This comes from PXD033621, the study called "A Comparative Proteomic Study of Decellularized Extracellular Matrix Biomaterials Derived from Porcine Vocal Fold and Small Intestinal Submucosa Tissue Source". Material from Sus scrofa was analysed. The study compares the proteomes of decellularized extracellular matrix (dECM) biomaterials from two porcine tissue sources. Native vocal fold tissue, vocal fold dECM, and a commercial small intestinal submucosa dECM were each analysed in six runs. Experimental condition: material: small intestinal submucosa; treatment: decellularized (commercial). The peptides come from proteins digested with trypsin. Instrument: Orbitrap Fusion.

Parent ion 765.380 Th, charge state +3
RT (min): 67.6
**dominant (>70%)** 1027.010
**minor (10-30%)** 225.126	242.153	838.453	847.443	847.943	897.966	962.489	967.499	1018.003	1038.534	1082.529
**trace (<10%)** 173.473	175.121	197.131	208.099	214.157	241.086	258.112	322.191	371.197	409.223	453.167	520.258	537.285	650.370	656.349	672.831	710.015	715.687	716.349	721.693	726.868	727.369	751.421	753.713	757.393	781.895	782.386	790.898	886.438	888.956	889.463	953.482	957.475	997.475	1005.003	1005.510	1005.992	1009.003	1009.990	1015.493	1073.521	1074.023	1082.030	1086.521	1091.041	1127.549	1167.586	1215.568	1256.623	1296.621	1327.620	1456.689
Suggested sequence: LQEETLQREEAESTLQSFR
Confidence: firm
Other contenders: none close
Modified residues: none | Formula: C96H156N28O37 | Theoretical neutral mass: 2293.1186 Da | Share of listed intensity explained: 81% | Measured neutral mass: 2293.118 Da | Residues whose order the peaks leave open: none
Annotation:
y1	175.12
y2	322.19
y3	409.22
y4	537.29
y5	650.37
y6	751.42
y7	838.45
y8	967.50
y9	1038.53
y10	1167.59
y11	1296.62
y12++	726.87
y13++	790.90
y14++	847.44
y15++	897.97
y16++	962.49
y17++	1027.01
y18++	1091.04
b2	242.15
b3	371.20
b10	1256.62
y4-NH3	520.26
y13-H2O++	781.90
y13-NH3++	782.39
y15-H2O++	888.96
y16-H2O++	953.48
y17-H2O++	1018.00
y18-H2O++	1082.03
y18-NH3++	1082.53
b2-NH3	225.13
a2	214.16
int. QE	258.11
y12++ isotope	727.37
y14++ isotope	847.94